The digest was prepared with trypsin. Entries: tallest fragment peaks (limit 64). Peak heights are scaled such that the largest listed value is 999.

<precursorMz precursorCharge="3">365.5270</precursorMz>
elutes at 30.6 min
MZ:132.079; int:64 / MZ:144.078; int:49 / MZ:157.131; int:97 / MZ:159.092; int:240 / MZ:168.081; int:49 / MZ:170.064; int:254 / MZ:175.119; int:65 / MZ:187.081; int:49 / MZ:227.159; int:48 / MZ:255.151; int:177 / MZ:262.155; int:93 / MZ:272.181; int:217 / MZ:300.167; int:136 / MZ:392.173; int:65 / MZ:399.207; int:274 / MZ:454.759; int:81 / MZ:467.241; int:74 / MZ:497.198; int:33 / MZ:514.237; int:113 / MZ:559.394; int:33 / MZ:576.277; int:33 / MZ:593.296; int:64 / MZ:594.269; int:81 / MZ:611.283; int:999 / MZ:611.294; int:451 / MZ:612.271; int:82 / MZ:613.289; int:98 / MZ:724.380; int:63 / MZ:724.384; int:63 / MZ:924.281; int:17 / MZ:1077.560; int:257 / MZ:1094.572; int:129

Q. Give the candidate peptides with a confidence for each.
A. WLAIPDHSR, 99%

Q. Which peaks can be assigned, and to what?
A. 159.09 [immonium W], 175.12 [y1], 262.16 [y2], 272.18 [a2], 300.17 [b2], 399.21 [y3], 454.76 [y8^2+], 497.20 [y4-NH3], 514.24 [y4], 593.30 [y5-H2O], 594.27 [y5-NH3], 611.29 [y5], 724.38 [y6], 1094.57 [p]